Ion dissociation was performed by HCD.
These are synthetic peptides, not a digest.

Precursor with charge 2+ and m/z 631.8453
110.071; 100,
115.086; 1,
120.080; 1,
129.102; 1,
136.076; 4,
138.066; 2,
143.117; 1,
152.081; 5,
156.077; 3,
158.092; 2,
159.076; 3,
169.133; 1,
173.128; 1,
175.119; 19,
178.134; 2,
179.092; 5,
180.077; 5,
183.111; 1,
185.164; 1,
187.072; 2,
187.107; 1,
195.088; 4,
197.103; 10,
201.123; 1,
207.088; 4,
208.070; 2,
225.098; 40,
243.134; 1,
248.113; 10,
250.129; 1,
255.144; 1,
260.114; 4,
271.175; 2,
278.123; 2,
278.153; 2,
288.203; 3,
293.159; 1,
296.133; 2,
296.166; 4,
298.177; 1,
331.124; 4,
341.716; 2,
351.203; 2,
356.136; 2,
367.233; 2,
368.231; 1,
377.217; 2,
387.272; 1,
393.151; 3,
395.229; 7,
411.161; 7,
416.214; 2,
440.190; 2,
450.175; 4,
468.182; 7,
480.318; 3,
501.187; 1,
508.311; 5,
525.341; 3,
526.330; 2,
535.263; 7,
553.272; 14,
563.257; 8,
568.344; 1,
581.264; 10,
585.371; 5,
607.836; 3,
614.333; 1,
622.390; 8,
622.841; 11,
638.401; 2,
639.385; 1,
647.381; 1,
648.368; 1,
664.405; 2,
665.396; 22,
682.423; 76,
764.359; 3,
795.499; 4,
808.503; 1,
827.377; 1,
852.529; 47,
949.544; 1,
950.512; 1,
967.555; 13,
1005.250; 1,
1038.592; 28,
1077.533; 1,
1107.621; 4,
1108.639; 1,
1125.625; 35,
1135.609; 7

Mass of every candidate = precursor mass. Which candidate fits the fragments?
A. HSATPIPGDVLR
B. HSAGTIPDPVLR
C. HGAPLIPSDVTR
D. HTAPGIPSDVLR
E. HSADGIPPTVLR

Best fit: E
The matched b and y ions number 8 for A, 8 for B, 3 for C, 4 for D and 15 for E.

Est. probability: 99%
Fragment ions: 175.119 (y1), 288.203 (y2), 387.272 (y3), 585.371 (y5), 682.423 (y6), 341.716 (y6^2+), 852.529 (y8), 967.555 (y9), 1038.592 (y10), 1125.625 (y11), 225.098 (b2), 296.133 (b3), 411.161 (b4), 468.182 (b5), 581.264 (b6), 158.092 (y1-17), 271.175 (y2-17), 568.344 (y5-17), 665.396 (y6-17), 949.544 (y9-18), 1107.621 (y11-18), 207.088 (b2-18), 278.123 (b3-18), 393.151 (b4-18), 450.175 (b5-18), 563.257 (b6-18), 197.103 (a2), 440.190 (a5), 553.272 (a6), 622.841 (precursor-18^2+), 159.076 (internal-SA), 173.128 (internal-TV-28), 183.111 (internal-TV-18), 187.072 (internal-AD), 201.123 (internal-TV), 298.177 (internal-PTV), 331.124 (internal-SADG), 395.229 (internal-PPTV), 508.311 (internal-PPTVL), 110.071 (imm. H)